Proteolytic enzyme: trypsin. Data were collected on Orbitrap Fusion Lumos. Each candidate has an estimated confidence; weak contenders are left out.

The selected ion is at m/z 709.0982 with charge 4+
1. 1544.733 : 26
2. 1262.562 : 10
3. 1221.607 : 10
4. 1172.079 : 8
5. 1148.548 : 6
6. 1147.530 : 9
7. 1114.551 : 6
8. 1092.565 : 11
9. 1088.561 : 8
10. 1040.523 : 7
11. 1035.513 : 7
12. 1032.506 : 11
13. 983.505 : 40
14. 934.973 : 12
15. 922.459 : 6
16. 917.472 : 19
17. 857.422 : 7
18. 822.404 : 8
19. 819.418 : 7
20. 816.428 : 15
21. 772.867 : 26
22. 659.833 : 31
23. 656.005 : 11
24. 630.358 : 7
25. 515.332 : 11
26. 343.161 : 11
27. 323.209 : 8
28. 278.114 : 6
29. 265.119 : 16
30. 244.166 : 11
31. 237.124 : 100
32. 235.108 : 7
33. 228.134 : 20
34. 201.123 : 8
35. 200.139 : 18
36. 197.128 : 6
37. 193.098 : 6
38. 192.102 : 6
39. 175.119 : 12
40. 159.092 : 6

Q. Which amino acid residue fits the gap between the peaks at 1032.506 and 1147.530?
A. Subtraction gives 115.024, which matches the residue mass of aspartate (D) (115.027).

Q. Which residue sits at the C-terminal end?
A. That is arginine (R).

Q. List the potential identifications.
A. TYNLDFNPPKVPGKDDDTGEDLVQR - 99%

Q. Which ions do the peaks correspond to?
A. y1 = 175.119; y4 = 515.332; y5 = 630.358; y7 = 816.428; y8 = 917.472; y9 = 1032.506; y10 = 1147.530; y11 = 1262.562; y14 = 1544.733; y14 2+ = 772.867; y15 2+ = 822.404; y17 2+ = 934.973; y18 2+ = 983.505; y18 3+ = 656.005; y19 2+ = 1040.523; b2 = 265.119; a2 = 237.124; internal VP = 197.128; internal NL-CO = 200.139; internal NL = 228.134; internal YN = 278.114; internal PPK = 323.209; internal NLD = 343.161